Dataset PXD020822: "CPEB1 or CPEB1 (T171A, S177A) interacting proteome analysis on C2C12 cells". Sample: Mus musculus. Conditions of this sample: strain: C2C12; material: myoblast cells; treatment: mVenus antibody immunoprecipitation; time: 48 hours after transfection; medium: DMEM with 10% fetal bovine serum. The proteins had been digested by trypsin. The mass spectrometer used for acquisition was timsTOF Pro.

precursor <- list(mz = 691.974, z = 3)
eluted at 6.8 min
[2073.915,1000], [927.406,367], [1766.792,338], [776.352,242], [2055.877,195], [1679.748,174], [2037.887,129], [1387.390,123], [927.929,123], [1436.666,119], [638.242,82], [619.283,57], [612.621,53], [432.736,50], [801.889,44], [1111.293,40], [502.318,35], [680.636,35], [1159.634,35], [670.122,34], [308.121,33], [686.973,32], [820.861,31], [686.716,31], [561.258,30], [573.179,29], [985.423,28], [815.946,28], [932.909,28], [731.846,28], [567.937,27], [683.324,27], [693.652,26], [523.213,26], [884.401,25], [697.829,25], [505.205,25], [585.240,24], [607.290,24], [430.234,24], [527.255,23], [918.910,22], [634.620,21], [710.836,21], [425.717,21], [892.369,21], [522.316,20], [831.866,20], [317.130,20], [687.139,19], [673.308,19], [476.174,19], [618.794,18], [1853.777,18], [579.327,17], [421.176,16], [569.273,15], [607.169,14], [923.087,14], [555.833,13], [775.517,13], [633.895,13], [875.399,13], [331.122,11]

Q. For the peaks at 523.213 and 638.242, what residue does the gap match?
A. Observed 115.029, residue mass 115.027, matched to aspartate (D).

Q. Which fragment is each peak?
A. {"b3": 308.12, "SQD internal": 331.12, "y6++": 432.74, "b5-H2O": 505.21, "b5": 523.21, "y4": 579.33, "y9++": 618.79, "b6": 638.24, "y10++": 683.32, "y12++": 776.35, "y13-NH3++": 831.87, "y14-NH3++": 875.40, "y15-NH3++": 918.91, "y15++": 927.41, "y11": 1436.67, "y13": 1679.75, "y14": 1766.79, "precursor": 2073.92}

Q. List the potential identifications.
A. GYSSQDAEEQDREFEKR - 99%

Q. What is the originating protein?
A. 182 kDa tankyrase-1-binding protein (Tnks1bp1, P58871), residues 909 to 925.

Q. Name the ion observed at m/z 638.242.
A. mz=638.242; ion=b6; description=the first 6 residues (GYSSQD), charge 1+

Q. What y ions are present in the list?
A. y4, y6, y9, y10, y11, y12, y13, y14 and y15.